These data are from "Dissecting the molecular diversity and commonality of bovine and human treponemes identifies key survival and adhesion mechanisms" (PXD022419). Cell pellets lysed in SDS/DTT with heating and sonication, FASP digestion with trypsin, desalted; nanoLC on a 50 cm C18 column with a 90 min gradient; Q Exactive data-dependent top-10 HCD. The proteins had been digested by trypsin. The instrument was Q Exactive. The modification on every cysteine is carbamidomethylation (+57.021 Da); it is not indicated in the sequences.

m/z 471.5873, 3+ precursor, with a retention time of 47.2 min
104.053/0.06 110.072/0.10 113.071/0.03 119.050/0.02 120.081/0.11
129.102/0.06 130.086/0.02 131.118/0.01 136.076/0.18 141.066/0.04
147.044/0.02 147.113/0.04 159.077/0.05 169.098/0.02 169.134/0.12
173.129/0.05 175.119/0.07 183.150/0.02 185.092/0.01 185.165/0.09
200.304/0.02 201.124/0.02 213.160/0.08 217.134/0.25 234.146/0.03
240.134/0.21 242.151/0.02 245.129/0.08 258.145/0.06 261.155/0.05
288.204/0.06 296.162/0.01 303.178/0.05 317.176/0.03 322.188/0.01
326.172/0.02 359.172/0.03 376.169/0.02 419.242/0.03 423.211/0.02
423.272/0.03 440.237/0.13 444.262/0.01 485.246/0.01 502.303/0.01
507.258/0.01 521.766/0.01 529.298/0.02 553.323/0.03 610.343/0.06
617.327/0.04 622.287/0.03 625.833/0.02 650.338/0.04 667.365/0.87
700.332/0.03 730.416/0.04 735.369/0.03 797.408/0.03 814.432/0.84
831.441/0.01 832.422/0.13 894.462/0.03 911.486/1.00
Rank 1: GTVLMPFGGIHQR - high
Modified residues: none; Theoretical neutral mass: 1411.7394 Da; Mass error: +0.4 ppm; Cleavages seen: 11 of 12; Neutral mass: 1411.740 Da; Order not fixed by the main ion series: G1-T2
Peak identities:
Imm-M	104.053
Imm-H	110.072
Imm-F	120.081
b2-H2O	141.066
b2	159.077
internal TV-CO	173.129
y1	175.119
internal VL-CO	185.165
internal TV	201.124
internal VL	213.160
internal PF-CO	217.134
b3-H2O	240.134
internal PF	245.129
b3	258.145
y2	303.178
internal PFGG	359.172
internal MPF	376.169
y3-NH3	423.211
y3	440.237
y9 2+	521.766
y4	553.323
y5	610.343
y6-NH3	650.338
y6	667.365
y7-NH3	797.408
y7	814.432
y8-NH3	894.462
y8	911.486